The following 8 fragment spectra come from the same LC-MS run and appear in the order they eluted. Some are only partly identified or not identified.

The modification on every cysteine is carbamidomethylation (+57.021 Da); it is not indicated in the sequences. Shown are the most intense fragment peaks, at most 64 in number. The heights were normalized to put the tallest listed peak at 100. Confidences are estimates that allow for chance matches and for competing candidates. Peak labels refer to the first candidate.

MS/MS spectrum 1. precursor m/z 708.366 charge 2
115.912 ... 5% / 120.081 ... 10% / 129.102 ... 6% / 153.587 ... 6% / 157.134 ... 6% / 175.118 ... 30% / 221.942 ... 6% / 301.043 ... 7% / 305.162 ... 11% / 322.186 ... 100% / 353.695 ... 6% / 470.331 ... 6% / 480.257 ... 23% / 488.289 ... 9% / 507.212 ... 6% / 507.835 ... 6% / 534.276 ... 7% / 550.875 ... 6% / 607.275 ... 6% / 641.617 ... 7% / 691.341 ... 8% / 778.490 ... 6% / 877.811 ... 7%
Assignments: no ion series assigned
Candidate peptides: unidentified

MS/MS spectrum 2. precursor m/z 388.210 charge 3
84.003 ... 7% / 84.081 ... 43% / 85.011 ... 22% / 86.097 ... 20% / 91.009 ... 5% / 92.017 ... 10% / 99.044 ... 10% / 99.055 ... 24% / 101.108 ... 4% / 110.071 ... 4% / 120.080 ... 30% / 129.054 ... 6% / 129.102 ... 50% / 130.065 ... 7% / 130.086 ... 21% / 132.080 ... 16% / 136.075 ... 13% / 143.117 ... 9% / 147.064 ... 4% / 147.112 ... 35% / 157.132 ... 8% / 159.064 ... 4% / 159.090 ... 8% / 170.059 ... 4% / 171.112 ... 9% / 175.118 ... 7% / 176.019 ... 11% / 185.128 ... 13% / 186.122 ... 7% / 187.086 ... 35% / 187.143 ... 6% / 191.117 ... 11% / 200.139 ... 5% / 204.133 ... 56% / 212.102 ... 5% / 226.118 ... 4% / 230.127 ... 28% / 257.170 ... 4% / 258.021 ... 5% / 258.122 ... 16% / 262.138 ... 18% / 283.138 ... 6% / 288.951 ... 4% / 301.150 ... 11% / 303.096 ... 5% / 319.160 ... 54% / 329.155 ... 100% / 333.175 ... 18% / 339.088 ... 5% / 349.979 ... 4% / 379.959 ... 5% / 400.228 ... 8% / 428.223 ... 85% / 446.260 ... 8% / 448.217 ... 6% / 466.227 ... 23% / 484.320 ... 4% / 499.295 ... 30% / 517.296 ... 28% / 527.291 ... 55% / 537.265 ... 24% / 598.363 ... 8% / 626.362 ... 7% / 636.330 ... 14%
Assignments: no ion series assigned
Candidate peptides: none found

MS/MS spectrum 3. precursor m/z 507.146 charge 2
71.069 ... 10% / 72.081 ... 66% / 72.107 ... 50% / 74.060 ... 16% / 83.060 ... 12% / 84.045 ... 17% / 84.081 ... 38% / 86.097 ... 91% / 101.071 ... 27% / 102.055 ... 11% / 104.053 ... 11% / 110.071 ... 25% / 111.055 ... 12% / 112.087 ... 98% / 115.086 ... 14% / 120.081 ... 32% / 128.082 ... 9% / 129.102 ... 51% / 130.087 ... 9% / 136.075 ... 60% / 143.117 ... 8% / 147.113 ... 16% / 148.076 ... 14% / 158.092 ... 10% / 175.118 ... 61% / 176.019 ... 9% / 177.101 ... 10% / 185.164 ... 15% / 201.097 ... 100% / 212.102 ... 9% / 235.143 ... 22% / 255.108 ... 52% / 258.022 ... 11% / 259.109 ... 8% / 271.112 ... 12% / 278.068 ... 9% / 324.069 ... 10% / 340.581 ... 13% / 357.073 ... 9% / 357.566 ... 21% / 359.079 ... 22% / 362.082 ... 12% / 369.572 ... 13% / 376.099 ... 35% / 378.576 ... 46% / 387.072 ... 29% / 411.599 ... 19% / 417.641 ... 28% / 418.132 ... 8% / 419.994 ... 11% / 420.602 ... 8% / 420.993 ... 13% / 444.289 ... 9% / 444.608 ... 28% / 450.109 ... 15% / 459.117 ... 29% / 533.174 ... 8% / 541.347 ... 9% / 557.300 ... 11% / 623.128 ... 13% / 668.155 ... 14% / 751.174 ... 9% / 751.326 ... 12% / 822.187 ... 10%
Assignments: no ion series assigned
Candidate peptides: no confident match

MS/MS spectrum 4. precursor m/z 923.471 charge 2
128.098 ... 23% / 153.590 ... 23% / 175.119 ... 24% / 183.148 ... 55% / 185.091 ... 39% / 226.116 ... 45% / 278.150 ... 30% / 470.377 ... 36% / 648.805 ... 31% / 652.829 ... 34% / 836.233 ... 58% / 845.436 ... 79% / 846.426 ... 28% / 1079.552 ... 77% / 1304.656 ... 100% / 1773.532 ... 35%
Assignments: y2 = 278.15, y7 = 845.44, y9 = 1079.55, y11 = 1304.66, y11(2+) = 652.83, b2-18 = 185.09, b8-18 = 846.43, PQ internal = 226.12
Candidate peptides:
* TTEPLPQPHPIVEEMK - 0.90
Modified residues: none; Bond coverage: 4 of 15

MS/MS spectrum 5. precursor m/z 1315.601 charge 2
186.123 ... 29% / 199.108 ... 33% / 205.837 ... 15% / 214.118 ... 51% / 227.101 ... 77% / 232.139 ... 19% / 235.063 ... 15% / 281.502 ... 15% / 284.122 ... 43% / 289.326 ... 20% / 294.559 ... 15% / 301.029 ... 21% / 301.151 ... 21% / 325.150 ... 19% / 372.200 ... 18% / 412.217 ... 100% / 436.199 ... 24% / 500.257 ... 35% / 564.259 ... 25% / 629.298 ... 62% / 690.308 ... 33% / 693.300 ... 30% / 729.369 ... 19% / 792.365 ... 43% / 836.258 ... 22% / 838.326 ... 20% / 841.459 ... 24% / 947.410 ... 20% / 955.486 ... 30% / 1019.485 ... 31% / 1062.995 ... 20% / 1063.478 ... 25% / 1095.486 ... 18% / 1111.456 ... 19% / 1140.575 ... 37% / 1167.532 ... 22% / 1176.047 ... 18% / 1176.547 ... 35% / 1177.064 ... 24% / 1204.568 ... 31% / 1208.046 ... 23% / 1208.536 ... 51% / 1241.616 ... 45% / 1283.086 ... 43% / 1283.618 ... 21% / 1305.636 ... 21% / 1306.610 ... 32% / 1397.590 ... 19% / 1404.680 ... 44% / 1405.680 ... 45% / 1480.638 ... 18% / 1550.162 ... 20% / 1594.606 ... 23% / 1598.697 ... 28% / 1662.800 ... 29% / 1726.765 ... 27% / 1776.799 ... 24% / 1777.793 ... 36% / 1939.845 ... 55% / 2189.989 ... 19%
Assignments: no ion series assigned
Candidate peptides: unassigned

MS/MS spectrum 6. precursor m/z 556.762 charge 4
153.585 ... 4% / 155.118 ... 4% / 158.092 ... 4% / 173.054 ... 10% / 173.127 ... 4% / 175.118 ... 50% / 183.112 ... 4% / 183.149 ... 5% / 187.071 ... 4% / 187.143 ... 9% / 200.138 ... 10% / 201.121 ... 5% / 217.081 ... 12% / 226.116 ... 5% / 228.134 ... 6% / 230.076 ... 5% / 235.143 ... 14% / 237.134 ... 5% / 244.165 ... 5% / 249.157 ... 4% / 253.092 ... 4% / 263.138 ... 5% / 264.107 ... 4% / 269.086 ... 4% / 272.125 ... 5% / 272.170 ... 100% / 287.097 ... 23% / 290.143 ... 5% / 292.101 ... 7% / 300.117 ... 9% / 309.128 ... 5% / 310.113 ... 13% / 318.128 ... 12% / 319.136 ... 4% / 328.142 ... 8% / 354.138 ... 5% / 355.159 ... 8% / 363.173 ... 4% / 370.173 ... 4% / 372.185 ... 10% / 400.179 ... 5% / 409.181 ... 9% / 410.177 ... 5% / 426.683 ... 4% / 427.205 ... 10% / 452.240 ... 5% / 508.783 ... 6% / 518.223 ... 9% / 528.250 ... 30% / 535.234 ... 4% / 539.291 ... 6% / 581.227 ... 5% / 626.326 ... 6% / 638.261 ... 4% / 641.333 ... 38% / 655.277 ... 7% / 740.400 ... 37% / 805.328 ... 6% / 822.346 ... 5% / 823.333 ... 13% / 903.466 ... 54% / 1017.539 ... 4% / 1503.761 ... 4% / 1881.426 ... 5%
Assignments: no ion series assigned
Candidate peptides: no peptide assigned
Seems to contain ions of: GNHVGDGQGVGNDIYVITHDR, 4+, precursor 556.52. Ions: y1 = 175.12, b3 = 309.13, y3 = 427.21, y4 = 528.25, y5 = 641.33, y6 = 740.40, b9 = 822.35, y7 = 903.47

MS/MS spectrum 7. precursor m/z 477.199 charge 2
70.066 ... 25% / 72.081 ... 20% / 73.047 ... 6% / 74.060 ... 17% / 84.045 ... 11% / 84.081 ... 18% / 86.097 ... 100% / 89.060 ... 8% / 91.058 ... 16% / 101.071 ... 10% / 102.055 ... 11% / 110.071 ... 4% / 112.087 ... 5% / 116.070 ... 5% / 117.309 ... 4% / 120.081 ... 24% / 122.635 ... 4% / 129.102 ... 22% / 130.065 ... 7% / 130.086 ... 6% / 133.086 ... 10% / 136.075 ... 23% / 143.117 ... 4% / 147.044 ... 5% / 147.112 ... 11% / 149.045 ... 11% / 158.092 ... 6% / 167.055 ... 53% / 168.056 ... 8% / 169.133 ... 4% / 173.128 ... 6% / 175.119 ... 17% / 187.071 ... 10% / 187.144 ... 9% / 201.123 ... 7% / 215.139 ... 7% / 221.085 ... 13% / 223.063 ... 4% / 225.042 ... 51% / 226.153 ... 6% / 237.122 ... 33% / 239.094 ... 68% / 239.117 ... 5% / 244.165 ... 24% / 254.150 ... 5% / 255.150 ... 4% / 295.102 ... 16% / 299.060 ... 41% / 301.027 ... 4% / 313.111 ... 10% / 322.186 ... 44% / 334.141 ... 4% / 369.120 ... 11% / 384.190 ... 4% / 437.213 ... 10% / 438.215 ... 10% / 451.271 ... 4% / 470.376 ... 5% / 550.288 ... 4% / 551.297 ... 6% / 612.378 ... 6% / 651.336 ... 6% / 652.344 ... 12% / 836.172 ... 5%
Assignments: no ion series assigned
Candidate peptides: no reliable match

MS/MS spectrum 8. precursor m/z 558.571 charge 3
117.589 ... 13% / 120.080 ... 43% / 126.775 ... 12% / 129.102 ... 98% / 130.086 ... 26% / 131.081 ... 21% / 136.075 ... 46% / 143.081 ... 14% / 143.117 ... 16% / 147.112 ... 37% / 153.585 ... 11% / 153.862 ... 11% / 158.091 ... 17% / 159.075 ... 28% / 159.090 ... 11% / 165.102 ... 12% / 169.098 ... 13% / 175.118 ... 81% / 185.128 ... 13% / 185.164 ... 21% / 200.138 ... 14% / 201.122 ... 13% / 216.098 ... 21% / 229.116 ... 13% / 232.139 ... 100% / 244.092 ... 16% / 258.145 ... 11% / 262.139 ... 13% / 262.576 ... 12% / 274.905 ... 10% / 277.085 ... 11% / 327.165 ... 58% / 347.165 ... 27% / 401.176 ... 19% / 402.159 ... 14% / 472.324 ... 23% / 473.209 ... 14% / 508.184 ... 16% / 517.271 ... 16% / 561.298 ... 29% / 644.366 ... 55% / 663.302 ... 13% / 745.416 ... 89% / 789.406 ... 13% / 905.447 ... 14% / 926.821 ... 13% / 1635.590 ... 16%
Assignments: no ion series assigned
Candidate peptides: unknown

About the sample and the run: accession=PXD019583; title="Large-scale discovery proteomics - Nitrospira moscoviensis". The sample material stems from Nitrospira moscoviensis. Soluble proteins: bead/sonication lysis, TCA precipitation, urea, DTT/IAM, trypsin, high pH RP fractionation (8 fractions). Membranes: French press, ultracentrifugation, DDM solubilisation, LysC/trypsin/chymotrypsin digests, Oasis HLB. Nano-LC DDA on Q Exactive Plus, duplicate injections. The sample: run type: fraction series; strain: M-1; genome: NZ_CP011801.1; material: cells; medium: NOB mineral salts medium with nitrite; setting: membrane bioreactor, steady state; extract: soluble protein fraction, high pH reversed-phase fractionated; fraction: high pH fraction 3. The peptides result from digestion with trypsin.